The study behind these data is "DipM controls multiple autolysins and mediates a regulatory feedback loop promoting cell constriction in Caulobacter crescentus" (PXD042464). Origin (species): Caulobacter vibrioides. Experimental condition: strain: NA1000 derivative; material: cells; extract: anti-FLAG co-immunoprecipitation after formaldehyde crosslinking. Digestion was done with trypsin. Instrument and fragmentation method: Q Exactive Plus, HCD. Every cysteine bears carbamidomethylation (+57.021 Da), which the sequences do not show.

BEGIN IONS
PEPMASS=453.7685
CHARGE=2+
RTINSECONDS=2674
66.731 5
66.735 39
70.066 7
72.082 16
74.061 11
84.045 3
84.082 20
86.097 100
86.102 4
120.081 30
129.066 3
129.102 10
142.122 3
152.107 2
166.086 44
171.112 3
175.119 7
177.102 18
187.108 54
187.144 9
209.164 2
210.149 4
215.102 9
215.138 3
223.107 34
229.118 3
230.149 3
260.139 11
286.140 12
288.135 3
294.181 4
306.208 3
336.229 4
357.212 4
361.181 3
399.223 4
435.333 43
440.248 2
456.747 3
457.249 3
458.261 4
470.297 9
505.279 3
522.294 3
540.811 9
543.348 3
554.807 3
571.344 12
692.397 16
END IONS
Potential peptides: {"LTKDLIGF": "95%"}
Formula: C43H71N9O12 | Calculated monoisotopic mass: 905.5222 Da | Mass error: +0.3 ppm | Explained intensity: 52% | Backbone bonds with an ion: 5 of 7 | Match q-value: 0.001 | Protein's organism: Caulobacter vibrioides | Observed mass: 905.522 Da
Peak annotations: imm. T (74.061); imm. K-NH3 (84.082); imm. L/I (86.097); imm. F (120.081); y1 (166.086); int(IG) (171.112); a2 (187.144); b2 (215.138); y2 (223.107); int(DL) (229.118); int(TK) (230.149); int(KDL) (357.212); int(DLIG) (399.223); b4-H2O (440.248); b4 (458.261); int(KDLI) (470.297); a5 (543.348); b5 (571.344); y6 (692.397)